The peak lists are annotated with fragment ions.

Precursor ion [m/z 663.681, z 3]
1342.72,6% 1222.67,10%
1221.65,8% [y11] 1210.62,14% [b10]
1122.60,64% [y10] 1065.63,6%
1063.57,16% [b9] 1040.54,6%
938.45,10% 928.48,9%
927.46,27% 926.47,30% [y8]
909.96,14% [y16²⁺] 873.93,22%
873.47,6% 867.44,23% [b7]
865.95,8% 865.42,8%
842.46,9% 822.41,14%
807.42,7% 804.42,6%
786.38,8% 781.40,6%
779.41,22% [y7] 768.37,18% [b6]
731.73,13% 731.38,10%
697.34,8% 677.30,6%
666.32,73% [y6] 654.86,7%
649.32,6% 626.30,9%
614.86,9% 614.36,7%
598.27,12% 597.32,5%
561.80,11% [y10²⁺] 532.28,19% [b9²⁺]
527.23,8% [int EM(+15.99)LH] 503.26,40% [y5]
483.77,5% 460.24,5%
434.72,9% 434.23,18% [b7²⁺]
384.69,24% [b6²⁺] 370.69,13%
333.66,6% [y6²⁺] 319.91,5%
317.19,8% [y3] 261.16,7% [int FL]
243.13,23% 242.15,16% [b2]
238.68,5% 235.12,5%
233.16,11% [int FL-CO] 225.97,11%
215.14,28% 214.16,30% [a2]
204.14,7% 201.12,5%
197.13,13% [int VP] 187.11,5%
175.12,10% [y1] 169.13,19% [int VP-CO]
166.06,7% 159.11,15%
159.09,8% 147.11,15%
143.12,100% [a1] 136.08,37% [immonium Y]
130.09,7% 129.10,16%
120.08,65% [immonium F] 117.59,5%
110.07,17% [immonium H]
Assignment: (+57.02)-LAEM(+15.99)LHVPVFLYGEAAR
Match confidence: low

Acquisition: The sample under study is from Scophthalmus maximus. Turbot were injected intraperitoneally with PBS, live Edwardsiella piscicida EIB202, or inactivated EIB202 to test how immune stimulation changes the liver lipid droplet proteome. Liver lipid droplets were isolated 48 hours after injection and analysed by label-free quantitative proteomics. The sample: material: liver lipid droplets; time: 48 hours post-injection; treatment: PBS injection (control). Proteolysis: trypsin. Fragmentation by HCD; spectra measured on Q Exactive HF.